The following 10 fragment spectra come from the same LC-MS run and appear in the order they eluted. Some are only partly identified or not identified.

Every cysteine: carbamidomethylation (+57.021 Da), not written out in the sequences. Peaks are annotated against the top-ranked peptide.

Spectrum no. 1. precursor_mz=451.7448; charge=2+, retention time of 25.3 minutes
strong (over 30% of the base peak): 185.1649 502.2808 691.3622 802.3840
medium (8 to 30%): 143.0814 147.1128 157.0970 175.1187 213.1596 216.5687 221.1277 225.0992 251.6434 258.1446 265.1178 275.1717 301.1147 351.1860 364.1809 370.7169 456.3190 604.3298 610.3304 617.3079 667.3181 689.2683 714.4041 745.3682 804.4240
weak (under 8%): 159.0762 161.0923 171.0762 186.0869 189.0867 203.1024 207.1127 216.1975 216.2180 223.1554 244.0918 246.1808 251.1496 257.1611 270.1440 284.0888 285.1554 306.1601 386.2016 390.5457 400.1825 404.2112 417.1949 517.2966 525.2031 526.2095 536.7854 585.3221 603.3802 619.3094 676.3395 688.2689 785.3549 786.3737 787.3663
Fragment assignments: 147.11 is y1+, 246.18 is y2+, 456.32 is y4+, 714.40 is y6+, 189.09 is b2+, 171.08 is b2-H2O+, 526.21 is b5-H2O+, 161.09 is a2+
Best candidate: STEEPIVK 60%
Precursor neutral mass: 901.475 Da
Probably co-isolated: VGQDPVMR/2 at m/z 451.23, with 157.10 is b2+, 175.12 is y1+, 285.16 is b3+, 306.16 is y2+, 400.18 is b4+, 502.28 is y4+, 617.31 is y5+, 745.37 is y6+, 802.38 is y7+

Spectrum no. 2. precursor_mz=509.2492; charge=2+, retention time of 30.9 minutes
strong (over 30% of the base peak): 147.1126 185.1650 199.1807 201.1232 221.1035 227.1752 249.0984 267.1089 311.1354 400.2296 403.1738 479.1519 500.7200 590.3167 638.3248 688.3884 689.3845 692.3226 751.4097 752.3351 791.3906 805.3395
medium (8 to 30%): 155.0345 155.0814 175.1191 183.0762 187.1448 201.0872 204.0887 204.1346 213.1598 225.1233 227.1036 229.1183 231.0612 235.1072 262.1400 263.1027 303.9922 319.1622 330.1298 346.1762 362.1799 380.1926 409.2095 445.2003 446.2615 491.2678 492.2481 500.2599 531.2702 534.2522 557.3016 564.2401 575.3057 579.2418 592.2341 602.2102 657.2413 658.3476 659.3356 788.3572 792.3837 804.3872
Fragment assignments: 147.11 is y1+, 262.14 is y2+, 319.16 is y3+, 658.35 is y6+, 229.12 is b2+, 201.12 is a2+
Best candidate: VEMELPGDK 55%
Precursor neutral mass: 1016.484 Da

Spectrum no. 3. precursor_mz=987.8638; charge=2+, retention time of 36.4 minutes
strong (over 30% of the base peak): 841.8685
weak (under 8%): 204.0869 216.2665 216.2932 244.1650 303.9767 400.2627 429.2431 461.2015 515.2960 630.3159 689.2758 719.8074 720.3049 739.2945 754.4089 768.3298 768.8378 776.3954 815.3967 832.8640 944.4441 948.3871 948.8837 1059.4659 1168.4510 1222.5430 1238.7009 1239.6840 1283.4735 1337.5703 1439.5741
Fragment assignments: no ion series assigned
Best candidate: not identified
Precursor neutral mass: 1973.713 Da

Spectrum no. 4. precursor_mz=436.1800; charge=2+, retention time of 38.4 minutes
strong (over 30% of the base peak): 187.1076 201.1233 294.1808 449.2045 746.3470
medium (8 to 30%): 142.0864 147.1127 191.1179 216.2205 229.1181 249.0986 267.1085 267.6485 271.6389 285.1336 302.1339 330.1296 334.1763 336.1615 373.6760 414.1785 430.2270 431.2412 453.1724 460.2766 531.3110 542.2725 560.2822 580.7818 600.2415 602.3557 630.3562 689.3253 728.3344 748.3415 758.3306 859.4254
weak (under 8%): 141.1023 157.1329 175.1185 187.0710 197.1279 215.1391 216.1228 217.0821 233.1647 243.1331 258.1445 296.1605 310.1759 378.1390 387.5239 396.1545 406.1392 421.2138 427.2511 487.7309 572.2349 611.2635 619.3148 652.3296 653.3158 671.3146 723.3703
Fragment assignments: no ion series assigned
Best candidate: no confident match
Precursor neutral mass: 870.345 Da

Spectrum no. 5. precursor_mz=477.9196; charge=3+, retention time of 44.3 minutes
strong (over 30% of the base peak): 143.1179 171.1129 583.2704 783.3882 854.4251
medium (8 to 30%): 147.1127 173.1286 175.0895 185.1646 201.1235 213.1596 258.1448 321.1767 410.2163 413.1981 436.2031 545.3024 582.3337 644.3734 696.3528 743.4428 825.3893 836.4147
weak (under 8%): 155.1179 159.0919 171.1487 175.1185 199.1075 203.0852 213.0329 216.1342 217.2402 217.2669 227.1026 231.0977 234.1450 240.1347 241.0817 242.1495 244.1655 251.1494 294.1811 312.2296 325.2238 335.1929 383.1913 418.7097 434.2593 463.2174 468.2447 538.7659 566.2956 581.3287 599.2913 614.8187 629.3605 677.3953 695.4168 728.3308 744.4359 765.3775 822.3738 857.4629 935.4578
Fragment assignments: no ion series assigned
Best candidate: not identified
Precursor neutral mass: 1430.737 Da
Some peaks fit a peptide that may have been co-isolated: VASLFDSSK/2 at m/z 477.25, with 147.11 is y1+, 171.11 is b2+, 234.15 is y2+, 258.14 is b3+, 321.18 is y3+, 436.20 is y4+, 583.27 is y5+, 696.35 is y6+, 783.39 is y7+, 854.43 is y8+

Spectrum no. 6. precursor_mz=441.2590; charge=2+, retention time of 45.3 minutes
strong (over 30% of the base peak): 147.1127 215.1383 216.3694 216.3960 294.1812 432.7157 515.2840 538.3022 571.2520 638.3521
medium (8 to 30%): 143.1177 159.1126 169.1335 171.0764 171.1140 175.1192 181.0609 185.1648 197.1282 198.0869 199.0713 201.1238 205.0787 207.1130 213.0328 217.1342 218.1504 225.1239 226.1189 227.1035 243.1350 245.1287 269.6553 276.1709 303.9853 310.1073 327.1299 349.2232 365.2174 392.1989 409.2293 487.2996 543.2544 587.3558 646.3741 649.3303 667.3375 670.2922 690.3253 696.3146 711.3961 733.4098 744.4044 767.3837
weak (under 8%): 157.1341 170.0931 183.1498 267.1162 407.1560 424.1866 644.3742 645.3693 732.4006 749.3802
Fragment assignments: no ion series assigned
Best candidate: unassigned
Precursor neutral mass: 880.503 Da

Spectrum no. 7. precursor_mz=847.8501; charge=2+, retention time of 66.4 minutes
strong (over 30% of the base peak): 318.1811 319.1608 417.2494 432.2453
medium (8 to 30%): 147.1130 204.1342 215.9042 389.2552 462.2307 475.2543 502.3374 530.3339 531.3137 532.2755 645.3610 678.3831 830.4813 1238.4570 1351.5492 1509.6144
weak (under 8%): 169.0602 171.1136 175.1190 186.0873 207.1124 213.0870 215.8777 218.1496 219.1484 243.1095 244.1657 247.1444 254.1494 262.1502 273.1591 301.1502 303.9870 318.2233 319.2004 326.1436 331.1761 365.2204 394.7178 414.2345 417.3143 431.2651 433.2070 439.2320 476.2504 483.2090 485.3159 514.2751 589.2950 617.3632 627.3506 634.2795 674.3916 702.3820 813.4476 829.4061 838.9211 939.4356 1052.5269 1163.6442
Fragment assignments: no ion series assigned
Best candidate: not identified
Precursor neutral mass: 1693.686 Da

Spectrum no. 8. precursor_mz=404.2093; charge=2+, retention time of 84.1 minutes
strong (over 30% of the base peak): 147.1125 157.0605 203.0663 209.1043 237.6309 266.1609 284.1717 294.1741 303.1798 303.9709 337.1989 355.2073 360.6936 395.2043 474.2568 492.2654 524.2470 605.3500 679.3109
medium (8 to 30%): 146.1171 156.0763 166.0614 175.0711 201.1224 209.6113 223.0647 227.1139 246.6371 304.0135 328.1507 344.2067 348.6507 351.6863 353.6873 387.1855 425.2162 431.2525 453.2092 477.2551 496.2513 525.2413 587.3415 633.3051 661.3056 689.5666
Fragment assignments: 147.11 is y1+, 284.17 is y2+, 360.69 is y6++, 387.19 is b4+, 524.25 is b5+, 661.31 is b6+, 266.16 is y2-H2O+, 351.69 is y6-H2O++, 496.25 is a5+, 395.20 is p-H2O++
Best candidate: SAVEHHK 25%
Precursor neutral mass: 806.404 Da

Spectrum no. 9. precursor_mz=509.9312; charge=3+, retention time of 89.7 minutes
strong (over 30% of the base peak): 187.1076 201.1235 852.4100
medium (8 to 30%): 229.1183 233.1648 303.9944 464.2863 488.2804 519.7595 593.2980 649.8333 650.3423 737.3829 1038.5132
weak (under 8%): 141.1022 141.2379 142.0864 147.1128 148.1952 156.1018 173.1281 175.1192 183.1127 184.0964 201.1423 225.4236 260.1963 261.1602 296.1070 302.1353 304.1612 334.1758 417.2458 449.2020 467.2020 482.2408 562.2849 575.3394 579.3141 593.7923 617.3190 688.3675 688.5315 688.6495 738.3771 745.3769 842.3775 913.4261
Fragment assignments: no ion series assigned
Best candidate: no reliable match
Precursor neutral mass: 1526.772 Da

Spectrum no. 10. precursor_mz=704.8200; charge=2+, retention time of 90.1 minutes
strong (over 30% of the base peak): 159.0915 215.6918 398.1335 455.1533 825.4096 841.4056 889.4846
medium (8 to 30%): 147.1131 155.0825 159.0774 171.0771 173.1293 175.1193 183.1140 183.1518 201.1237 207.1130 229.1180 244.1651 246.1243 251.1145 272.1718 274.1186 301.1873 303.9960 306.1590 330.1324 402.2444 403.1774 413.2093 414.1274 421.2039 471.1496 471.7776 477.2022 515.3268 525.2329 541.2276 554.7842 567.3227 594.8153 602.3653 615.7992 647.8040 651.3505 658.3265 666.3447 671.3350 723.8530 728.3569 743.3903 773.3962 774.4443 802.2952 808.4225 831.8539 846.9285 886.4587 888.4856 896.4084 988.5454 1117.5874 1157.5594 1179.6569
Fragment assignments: no ion series assigned
Best candidate: unassigned
Precursor neutral mass: 1407.625 Da

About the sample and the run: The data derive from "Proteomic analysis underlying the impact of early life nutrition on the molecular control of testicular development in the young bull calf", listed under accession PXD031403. Source species: Bos taurus. Holstein bull calves were fed a high or moderate plane of nutrition for the first 12 weeks of life. Testes parenchyma proteomes were compared to see how early life nutrition affects testicular development. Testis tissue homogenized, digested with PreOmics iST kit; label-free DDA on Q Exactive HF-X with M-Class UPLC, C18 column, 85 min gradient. Sample details: material: testes parenchyma. The proteins were cleaved with trypsin. For these spectra the fragmentation method was HCD.